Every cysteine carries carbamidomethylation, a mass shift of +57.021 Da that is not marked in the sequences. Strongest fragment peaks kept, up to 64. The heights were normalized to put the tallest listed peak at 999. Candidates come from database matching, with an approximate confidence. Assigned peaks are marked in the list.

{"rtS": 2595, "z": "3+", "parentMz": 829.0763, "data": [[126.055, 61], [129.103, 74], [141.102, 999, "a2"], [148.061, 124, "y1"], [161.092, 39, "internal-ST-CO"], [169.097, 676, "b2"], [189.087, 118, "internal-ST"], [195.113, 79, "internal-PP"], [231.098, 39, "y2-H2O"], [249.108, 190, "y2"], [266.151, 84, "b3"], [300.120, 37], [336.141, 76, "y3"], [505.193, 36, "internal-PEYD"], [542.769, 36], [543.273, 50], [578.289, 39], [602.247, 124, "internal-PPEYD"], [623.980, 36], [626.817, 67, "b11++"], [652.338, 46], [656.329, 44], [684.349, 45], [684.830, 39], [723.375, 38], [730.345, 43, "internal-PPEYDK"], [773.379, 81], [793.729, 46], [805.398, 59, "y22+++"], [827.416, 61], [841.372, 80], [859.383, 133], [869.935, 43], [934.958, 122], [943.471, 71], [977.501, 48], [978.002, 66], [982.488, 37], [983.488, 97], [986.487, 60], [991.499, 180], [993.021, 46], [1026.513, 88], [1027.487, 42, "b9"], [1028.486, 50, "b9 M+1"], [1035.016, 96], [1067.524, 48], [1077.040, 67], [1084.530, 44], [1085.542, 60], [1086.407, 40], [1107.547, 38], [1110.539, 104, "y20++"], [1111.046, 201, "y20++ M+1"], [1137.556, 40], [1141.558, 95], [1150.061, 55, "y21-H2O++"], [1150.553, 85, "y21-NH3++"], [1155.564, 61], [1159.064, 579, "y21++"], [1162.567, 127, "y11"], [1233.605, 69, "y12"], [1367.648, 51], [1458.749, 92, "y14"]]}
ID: APPPEYDKEPKAPDKSATNISTE
Match confidence: 90%
Modifications: none
Formula: C108H169N27O40
Mass error: +2.0 ppm
Intensity explained: 63%
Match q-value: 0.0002
Precursor neutral mass: 2484.207 Da
Order not fixed by the main ion series: P4-E9, P10-K11, P13-I20

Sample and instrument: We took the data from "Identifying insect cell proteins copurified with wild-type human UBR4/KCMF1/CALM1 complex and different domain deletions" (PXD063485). Organism: Trichoplusia ni. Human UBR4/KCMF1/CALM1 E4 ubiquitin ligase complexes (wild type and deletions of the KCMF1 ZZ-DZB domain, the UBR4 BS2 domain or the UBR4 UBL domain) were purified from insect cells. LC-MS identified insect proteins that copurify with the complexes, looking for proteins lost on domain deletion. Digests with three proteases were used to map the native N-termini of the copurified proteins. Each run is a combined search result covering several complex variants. The enzyme used for digestion was Asp-N. Fragmentation: HCD; instrument: Orbitrap Exploris 480.